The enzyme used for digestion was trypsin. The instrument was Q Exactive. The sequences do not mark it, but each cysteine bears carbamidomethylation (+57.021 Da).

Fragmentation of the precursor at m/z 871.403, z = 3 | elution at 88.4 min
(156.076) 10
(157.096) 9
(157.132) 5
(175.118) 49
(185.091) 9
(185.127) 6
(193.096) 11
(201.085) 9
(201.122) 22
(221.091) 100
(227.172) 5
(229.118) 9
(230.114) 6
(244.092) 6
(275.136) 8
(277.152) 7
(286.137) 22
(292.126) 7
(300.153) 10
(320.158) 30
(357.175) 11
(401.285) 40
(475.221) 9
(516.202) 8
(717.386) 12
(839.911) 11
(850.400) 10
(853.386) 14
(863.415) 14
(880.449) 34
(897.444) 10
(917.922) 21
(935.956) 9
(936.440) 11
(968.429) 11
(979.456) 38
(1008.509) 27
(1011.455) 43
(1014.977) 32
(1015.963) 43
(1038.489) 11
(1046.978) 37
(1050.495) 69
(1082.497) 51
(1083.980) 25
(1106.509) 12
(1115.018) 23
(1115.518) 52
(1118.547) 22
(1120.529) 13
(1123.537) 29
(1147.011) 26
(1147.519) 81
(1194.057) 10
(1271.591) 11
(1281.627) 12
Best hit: no peptide assigned
Measured neutral mass: 2611.187 Da